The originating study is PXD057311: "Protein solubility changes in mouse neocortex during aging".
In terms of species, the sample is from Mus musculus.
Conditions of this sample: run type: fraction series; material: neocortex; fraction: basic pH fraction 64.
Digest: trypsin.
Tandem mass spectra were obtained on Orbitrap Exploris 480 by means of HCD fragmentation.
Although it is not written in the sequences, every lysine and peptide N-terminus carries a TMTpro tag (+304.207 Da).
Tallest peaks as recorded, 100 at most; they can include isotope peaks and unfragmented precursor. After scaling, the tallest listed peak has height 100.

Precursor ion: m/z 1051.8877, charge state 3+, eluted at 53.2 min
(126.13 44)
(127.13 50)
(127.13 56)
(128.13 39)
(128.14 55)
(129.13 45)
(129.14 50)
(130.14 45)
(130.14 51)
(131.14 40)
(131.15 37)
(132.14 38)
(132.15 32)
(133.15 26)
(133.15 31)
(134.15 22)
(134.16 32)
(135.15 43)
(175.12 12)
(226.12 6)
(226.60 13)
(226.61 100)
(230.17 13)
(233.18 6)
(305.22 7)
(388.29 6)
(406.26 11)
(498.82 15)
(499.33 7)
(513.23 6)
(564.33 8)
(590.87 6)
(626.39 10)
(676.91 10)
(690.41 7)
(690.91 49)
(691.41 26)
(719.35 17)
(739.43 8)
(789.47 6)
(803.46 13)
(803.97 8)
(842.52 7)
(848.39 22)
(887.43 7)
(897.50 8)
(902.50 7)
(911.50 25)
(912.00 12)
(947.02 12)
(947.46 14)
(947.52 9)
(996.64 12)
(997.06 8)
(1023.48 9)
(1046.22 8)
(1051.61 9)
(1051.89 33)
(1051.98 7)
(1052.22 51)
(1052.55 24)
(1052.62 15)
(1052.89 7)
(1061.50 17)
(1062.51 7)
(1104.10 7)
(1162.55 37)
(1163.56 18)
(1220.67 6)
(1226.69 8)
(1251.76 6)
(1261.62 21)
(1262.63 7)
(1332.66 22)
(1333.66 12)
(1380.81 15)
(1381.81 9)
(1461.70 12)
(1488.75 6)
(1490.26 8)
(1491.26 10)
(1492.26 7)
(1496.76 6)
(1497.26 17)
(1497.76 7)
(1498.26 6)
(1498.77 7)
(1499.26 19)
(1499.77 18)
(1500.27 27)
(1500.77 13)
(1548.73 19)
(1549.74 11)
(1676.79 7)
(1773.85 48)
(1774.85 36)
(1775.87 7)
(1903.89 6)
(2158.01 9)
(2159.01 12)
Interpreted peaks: {"175.12": "y1 +R", "719.35": "y6", "848.39": "y7 +E", "947.46": "y8 +V", "1061.50": "y9 +N", "1162.55": "y10 +T", "1261.62": "y11 +V", "1332.66": "y12 +A", "1461.70": "y13 +E", "1548.73": "y14 +S", "1676.79": "y15 +Q", "1773.85": "y16 +P", "887.43": "y16²⁺", "2158.01": "y20", "406.26": "b1 +T", "564.33": "b3 +GT", "996.64": "b4 +K", "498.82": "b4²⁺", "590.87": "b6²⁺ +PS", "1251.76": "b7 +A", "626.39": "b7²⁺", "1380.81": "b8 +E", "690.91": "b8²⁺", "739.43": "b9²⁺ +P", "803.46": "b10²⁺ +Q", "911.50": "b12²⁺ +SE", "947.02": "b13²⁺ +A", "1104.10": "b16²⁺ +VTN", "1490.26": "b23²⁺", "902.50": "b12-H2O²⁺", "1051.89": "parent³⁺", "226.12": "int PQ", "513.23": "int PQSEA", "305.22": "cleaved tag", "126.13": "reporter", "127.13": "reporter", "127.13": "reporter", "128.13": "reporter", "128.14": "reporter", "129.13": "reporter", "129.14": "reporter", "130.14": "reporter", "130.14": "reporter", "131.14": "reporter", "131.15": "reporter", "132.14": "reporter", "132.15": "reporter", "133.15": "reporter", "133.15": "reporter", "134.15": "reporter", "134.16": "reporter", "135.15": "reporter", "499.33": "b4²⁺ isotope", "691.41": "b8²⁺ isotope", "803.97": "b10²⁺ isotope", "912.00": "b12²⁺ isotope", "947.52": "b13²⁺ isotope", "1052.22": "parent³⁺ isotope", "1052.55": "parent³⁺ 2nd isotope", "1052.89": "parent³⁺ 3rd isotope", "1062.51": "y9 isotope", "1163.56": "y10 isotope", "1262.63": "y11 isotope", "1333.66": "y12 isotope", "1381.81": "b8 isotope", "1549.74": "y14 isotope", "1774.85": "y16 isotope", "1775.87": "y16 2nd isotope", "2159.01": "y20 isotope"}
Best hit: TGTKPSAEPQSEAVTNVESQNTNR
ID confidence: 99%
Not ruled out: n/a
Modifications: only the fixed ones | Mass error: +6.9 ppm | Matched intensity: 79% | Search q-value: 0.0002 | Source protein: Leucine-rich repeat and fibronectin type-III domain-containing protein 5 (Lrfn5, Q8BXA0) | Location: 647-670 | Measured neutral mass: 3152.641 Da